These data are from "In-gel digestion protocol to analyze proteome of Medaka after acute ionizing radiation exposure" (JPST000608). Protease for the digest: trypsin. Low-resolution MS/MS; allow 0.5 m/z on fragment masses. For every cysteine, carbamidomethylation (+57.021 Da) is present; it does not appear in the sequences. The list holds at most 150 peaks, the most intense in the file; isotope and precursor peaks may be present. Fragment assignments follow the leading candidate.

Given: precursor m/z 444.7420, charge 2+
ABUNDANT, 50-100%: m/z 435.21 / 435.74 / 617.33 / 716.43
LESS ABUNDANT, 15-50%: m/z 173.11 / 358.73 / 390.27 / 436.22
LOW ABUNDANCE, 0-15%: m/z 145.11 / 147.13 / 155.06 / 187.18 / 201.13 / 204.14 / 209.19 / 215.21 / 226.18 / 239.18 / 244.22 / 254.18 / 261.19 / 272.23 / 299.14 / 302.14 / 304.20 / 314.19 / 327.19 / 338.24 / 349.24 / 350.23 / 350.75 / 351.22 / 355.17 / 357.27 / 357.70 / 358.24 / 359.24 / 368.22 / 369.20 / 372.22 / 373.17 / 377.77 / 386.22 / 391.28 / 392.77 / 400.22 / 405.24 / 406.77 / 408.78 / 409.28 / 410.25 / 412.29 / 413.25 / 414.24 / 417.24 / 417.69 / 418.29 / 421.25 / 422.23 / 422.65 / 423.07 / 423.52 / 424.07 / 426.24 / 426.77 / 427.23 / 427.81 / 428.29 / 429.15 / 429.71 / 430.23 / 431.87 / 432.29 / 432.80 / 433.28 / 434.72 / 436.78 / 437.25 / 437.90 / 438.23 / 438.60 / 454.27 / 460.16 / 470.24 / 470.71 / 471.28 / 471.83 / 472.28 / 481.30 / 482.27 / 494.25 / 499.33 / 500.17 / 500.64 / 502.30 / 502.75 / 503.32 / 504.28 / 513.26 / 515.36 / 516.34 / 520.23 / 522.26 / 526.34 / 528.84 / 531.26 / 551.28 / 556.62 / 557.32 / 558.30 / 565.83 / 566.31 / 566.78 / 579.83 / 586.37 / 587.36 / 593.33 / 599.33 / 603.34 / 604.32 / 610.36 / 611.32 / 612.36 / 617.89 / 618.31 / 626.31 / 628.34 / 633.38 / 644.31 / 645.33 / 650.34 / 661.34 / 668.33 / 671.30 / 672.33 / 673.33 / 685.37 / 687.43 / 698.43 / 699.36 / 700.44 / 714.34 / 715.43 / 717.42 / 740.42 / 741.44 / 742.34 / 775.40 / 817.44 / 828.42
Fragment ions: 145.11 -> a2, 173.11 -> b2, 244.22 -> a3, 254.18 -> b3-18, 261.19 -> y3, 358.73 -> y7^2+, 373.17 -> y4-17, 386.22 -> b4, 390.27 -> y4, 391.28 -> y4 iso1, 409.28 -> y8^2+, 435.74 -> prec-18^2+, 481.30 -> b5-18, 482.27 -> b5-17, 499.33 -> b5, 503.32 -> y5, 504.28 -> y5 iso1, 610.36 -> b6-18, 611.32 -> b6-17, 612.36 -> b6-17 iso1, 617.33 -> y6, 628.34 -> b6, 699.36 -> y7-17, 700.44 -> y7-17 iso1, 716.43 -> y7, 717.42 -> y7 iso1, 817.44 -> y8
Match: ATVNLEGGK (high)
Modifications: none
Elemental formula: C37H65N11O14
Theoretical neutral mass: 887.4712 Da
Mass error: -2.0 ppm
Share of listed intensity explained: 50%
Bonds covered: 6 of 8
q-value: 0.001
Neutral mass: 887.469 Da
Stretches of unproven order: G7-K9